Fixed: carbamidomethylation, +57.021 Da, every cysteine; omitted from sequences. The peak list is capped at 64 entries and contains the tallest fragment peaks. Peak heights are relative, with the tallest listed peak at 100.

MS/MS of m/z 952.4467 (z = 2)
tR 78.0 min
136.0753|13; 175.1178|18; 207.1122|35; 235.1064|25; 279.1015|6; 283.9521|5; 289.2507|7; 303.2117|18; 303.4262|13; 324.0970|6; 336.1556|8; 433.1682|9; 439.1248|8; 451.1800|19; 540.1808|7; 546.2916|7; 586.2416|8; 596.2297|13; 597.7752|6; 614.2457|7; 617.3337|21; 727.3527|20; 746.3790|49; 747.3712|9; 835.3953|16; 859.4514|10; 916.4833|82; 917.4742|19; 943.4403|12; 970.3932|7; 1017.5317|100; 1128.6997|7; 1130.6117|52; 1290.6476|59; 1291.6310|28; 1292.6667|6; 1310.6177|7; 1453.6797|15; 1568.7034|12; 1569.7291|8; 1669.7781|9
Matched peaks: 1017.5317 [y9], 916.4833 [y8], 1290.6476 [y11], 1130.6117 [y10], 746.3790 [y6], 207.1122 [a2], 235.1064 [b2], 617.3337 [y5], 727.3527 [y12(2+)], 451.1800 [b4], 175.1178 [y1], 303.2117 [y2], 835.3953 [y14(2+)], 136.0753 [imm(Y)], 596.2297 [b5-H2O], 943.4403 [parent-H2O(2+)], 859.4514 [y7], 1669.7781 [y14], 433.1682 [b4-H2O], 336.1556 [b3], 439.1248 [internal DYC], 970.3932 [b8-H2O], 546.2916 [y4], 614.2457 [b5], 324.0970 [internal YC]
Peptide call: SFTDYCLTGIEANEKR
Estimated confidence: almost certain, 99%
Matched intensity: 79%
Protein: Aspartate ammonia-lyase (BATR1942_10070, A0ABM5LYH3)
Taxon: Bacillus atrophaeus
Observed mass: 1902.879 Da
Order taken from the database: S1-F2, N13-E14

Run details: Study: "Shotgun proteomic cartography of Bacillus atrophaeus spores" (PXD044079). Source organism: Bacillus atrophaeus ATCC 9372. The peptides result from digestion with trypsin. Instrument: Q Exactive HF.